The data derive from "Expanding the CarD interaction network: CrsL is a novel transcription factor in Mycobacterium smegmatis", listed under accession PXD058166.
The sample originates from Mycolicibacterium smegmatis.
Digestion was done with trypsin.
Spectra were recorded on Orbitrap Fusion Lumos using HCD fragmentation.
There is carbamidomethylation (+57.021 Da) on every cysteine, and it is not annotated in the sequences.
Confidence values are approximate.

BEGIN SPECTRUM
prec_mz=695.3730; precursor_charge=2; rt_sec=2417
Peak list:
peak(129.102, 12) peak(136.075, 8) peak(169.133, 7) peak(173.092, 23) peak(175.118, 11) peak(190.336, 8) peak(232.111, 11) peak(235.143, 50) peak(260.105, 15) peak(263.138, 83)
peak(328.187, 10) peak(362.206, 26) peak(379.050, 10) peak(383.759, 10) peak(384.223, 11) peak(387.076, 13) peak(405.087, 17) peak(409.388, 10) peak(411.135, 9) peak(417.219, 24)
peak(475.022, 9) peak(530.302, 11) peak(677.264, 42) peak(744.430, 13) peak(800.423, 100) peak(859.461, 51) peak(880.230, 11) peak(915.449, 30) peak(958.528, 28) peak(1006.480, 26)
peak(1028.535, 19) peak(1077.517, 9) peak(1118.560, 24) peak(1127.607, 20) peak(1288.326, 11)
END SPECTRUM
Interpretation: VYVLDPETGQIR
Match probability: 90%
Alternative assignments: none close
Mods: none
Monoisotopic mass: 1388.7300 Da
Precursor mass error: +1.1 ppm
Matched intensity: 46%
Measured neutral mass: 1388.731 Da
Explained peaks: y1 = 175.118; y7 = 800.423; y8 = 915.449; y9 = 1028.535; y10 = 1127.607; b2 = 263.138; b3 = 362.206; a2 = 235.143; int. VLD = 328.187; imm(Y) = 136.075
Apparently also in the isolation window: TAVCVDTILNQR [z=2] - b2 = 173.092; y3 = 417.219; y4 = 530.302; y6 = 744.430; y7 = 859.461; y8 = 958.528; y9 = 1118.560